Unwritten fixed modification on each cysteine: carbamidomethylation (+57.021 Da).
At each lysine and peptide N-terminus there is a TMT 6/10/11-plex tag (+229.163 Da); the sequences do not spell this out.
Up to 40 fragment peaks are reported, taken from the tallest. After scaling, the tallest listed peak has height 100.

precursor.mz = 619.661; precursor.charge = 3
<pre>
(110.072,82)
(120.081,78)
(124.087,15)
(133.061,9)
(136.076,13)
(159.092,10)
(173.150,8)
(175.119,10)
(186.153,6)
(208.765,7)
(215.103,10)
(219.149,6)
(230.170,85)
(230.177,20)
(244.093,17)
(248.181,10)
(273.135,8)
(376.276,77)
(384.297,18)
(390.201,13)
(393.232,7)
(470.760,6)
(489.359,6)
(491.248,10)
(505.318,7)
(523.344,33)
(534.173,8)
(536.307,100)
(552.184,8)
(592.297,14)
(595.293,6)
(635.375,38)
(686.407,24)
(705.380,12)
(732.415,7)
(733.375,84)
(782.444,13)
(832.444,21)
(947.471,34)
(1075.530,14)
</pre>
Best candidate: CTEIVDQFVCK
Certainty: high
Could also be: none close
Elemental formula: C75[13C]8H135N17[15N]2O24S2
Calculated monoisotopic mass: 1855.9578 Da
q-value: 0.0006
Source protein: Protein Wnt-5a (WNT5A, P41221)
Organism: Homo sapiens
Measured neutral mass: 1855.961 Da
Residues whose order the peaks leave open: E3-I4
Ions assigned: F immonium at 120.08; VD internal at 215.10; whole tag at 230.17; DQ internal at 244.09; y1 at 376.28; b1 at 390.20; b2 at 491.25; y2 at 536.31; a3 at 592.30; y3 at 635.38; a4 at 705.38; b4 at 733.38; y4 at 782.44; b5 at 832.44; b6 at 947.47; b7 at 1075.53

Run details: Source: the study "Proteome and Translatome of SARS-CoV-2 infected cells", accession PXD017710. The sample derives from Homo sapiens. Recorded for this sample: run type: fraction series; material: cells; fraction: 4. Protease for the digest: trypsin. Instrument: Q Exactive HF, HCD.